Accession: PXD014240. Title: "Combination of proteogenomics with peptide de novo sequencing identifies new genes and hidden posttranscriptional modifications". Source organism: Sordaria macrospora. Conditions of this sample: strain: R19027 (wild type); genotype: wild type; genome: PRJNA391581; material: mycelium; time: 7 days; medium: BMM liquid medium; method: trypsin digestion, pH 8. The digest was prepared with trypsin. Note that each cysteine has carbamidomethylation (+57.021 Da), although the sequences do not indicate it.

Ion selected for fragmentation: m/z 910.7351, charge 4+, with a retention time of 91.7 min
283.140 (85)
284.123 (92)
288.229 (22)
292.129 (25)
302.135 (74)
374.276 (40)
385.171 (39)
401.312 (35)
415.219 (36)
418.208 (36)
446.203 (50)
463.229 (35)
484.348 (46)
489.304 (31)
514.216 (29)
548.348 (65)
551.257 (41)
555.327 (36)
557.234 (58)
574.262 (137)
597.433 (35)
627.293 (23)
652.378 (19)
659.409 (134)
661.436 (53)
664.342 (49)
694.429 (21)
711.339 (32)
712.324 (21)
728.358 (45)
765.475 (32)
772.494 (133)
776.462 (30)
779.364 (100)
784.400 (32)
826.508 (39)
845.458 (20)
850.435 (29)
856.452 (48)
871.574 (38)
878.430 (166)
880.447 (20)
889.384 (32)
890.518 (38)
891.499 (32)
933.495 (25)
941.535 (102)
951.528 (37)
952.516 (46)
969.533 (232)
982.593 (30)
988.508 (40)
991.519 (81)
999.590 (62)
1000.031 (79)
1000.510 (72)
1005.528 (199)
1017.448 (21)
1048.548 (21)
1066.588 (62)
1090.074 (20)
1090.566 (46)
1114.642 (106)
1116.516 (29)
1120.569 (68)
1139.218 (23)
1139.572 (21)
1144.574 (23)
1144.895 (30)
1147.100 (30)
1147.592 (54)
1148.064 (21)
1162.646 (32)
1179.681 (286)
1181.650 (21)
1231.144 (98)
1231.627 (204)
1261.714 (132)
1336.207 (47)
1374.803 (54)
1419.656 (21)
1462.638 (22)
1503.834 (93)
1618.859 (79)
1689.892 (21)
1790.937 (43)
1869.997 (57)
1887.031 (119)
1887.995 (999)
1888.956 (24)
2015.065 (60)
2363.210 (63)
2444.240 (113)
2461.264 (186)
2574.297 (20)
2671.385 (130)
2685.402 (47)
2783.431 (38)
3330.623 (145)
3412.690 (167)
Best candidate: ATEIANQKLPLPANYQPTADELFDQVLGLDKVK
Reliability: 0.99
Mods: none; Error: -2.3 ppm; Explained intensity: 58%; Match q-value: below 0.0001; Organism: Sordaria macrospora
Fragment matches: 283.14 = internal-PAN; 284.12 = b3-H2O; 292.13 = internal-YQ; 302.14 = b3; 374.28 = y3; 385.17 = internal-PTAD; 415.22 = b4; 446.20 = internal-PANY; 489.30 = y4; 514.22 = internal-PTADE; 574.26 = internal-PANYQ; 659.41 = y6; 711.34 = b7-NH3; 728.36 = b7; 772.49 = y7; 845.46 = y15++; 856.45 = b8; 871.57 = y8; 951.53 = b9-H2O; 952.52 = b9-NH3; 969.53 = b9; 982.59 = y9-NH3; 1000.03 = y18-NH3++; 1066.59 = b10; 1090.07 = y19++; 1114.64 = y10; 1147.10 = y20++; 1147.59 = y20++ iso1; 1162.65 = b11-NH3; 1179.68 = b11; 1231.14 = y22++; 1261.71 = y11; 1336.21 = y24++; 1374.80 = y12; 1503.83 = y13; 1618.86 = y14; 1689.89 = y15; 1790.94 = y16; 1870.00 = y17-H2O; 1888.00 = y17; 2444.24 = y22-NH3; 2461.26 = y22; 2574.30 = y23; 2671.39 = y24